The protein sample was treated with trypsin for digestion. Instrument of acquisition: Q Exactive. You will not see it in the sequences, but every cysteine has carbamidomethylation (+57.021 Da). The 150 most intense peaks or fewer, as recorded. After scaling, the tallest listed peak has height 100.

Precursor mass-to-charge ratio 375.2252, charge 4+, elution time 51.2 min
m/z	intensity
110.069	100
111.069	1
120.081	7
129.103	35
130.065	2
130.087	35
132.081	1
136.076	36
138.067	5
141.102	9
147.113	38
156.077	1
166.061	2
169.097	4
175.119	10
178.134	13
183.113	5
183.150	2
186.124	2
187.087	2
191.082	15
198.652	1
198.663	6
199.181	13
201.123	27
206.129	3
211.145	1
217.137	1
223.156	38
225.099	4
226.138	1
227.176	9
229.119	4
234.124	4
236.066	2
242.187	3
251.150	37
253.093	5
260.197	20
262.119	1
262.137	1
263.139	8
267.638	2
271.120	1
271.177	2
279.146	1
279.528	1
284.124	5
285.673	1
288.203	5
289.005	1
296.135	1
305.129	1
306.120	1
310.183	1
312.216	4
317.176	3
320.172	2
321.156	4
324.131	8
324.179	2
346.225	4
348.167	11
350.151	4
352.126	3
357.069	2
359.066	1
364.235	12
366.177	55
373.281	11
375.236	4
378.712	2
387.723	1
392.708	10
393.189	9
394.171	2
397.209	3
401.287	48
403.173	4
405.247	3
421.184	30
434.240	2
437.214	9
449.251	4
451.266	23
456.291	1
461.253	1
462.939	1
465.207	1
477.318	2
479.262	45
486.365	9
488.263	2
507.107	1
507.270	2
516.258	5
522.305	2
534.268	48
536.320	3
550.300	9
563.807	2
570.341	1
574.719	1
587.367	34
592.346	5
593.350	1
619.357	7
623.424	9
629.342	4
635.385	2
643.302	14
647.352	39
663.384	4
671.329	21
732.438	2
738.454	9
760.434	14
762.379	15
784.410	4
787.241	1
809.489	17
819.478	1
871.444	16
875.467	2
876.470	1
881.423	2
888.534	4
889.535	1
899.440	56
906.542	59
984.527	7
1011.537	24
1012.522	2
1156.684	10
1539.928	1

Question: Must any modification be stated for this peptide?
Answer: No, none.

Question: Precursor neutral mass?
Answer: M = (m/z − 1.00728) × 4 = 1496.872 Da.

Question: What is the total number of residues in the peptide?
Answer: The peptide is 13 residues long.

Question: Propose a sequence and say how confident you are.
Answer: LDLHIPADHIIIK
Assignment confidence: 0.99

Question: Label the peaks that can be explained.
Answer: [(147.113, "y1+"), (260.197, "y2+"), (373.281, "y3+"), (486.365, "y4+"), (623.424, "y5+"), (312.216, "y5++"), (738.454, "y6+"), (809.489, "y7+"), (405.247, "y7++"), (906.542, "y8+"), (1156.684, "y10+"), (635.385, "y11++"), (229.119, "b2+"), (479.262, "b4+"), (592.346, "b5+"), (760.434, "b7+"), (875.467, "b8+"), (1012.522, "b9+"), (451.266, "b12+++"), (129.103, "y1-H2O+"), (130.087, "y1-NH3+"), (242.187, "y2-H2O+"), (888.534, "y8-H2O+"), (461.253, "b4-H2O+"), (201.123, "a2+"), (732.438, "a7+"), (984.527, "a9+"), (284.124, "PAD internal"), (324.131, "ADH internal"), (364.235, "LHI internal"), (366.177, "DLH internal"), (397.209, "IPAD internal"), (421.184, "PADH internal"), (437.214, "ADHI internal"), (477.318, "HIII internal"), (534.268, "PADHI internal"), (647.352, "PADHII internal"), (110.069, "Imm-H"), (593.350, "b5+ iso1"), (876.470, "b8+ iso1"), (889.535, "y8-H2O+ iso1")]

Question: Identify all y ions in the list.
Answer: y1, y2, y3, y4, y5, y6, y7, y8, y10 and y11.

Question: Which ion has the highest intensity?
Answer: The peak at m/z 110.069 comes from Imm-H, that is, the immonium ion of histidine.